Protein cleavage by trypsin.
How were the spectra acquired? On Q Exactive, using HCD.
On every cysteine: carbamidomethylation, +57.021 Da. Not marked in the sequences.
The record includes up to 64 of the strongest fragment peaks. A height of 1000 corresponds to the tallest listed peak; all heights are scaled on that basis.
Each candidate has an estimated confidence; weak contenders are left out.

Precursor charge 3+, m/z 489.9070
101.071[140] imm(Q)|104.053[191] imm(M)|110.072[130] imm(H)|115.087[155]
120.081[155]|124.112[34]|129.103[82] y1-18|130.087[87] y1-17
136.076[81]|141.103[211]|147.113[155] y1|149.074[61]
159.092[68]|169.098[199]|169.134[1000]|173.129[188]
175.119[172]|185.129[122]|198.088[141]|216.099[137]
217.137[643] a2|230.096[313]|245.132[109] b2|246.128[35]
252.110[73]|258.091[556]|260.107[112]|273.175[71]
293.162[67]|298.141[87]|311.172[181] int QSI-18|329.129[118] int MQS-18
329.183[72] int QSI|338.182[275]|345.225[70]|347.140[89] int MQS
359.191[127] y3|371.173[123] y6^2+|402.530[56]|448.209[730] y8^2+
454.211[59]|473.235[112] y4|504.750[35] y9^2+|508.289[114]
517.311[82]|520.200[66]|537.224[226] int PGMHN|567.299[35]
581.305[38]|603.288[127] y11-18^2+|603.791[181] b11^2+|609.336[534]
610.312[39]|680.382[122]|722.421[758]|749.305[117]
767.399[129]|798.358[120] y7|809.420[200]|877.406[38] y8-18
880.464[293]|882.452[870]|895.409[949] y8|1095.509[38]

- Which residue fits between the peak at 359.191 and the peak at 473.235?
  Subtraction gives 114.044, which matches the residue mass of asparagine (N) (114.043).

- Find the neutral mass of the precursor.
  1466.699 Da; that is (m/z − 1.00728) times 3.

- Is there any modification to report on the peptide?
  No modification to report.

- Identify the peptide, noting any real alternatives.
  LMQSIPGMHNPDK
Confidence: 0.99

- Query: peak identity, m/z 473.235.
  The ion y4 gives the peak at m/z 473.235; it corresponds to the last 4 residues (NPDK), charge 1+.

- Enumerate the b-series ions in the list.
  b2 and b11.